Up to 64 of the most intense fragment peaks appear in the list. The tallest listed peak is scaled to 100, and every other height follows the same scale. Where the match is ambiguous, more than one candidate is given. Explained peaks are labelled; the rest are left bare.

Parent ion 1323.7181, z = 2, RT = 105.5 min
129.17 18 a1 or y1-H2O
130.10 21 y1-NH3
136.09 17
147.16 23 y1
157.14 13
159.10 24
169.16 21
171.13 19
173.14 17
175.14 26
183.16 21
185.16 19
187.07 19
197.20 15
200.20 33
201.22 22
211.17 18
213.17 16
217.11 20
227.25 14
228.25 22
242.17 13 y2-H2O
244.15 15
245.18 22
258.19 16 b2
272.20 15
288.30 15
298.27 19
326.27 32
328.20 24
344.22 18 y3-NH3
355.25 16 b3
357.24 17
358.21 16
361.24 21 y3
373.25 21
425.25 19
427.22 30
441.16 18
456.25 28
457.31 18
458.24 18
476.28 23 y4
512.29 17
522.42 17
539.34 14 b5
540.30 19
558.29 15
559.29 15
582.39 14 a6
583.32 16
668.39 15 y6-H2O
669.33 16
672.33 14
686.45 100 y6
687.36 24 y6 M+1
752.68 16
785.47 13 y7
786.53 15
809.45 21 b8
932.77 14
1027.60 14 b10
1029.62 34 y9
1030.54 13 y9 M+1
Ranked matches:
1. RTPALAAQFASEFNIPFVPLDTLK (confident, 99%)
PTMs: none
Chemical formula: C124H192N30O34
Theoretical neutral mass: 2645.4217 Da
Bond coverage: 11 of 23
Protein's organism: Mycolicibacterium smegmatis
Neutral mass: 2645.422 Da

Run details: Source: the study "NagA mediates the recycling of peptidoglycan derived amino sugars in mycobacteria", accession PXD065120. Sample source (organism): Mycolicibacterium smegmatis. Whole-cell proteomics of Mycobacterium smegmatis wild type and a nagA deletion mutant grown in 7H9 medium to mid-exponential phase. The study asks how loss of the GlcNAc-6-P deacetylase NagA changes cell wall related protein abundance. Conditions of this sample: material: whole cells; medium: Middlebrook 7H9; time: mid-exponential phase (OD600 0.8); genotype: wild type. The proteins underwent trypsin digestion. The peptides were measured on Orbitrap Fusion. Expect fragment mass errors of up to 0.5 m/z.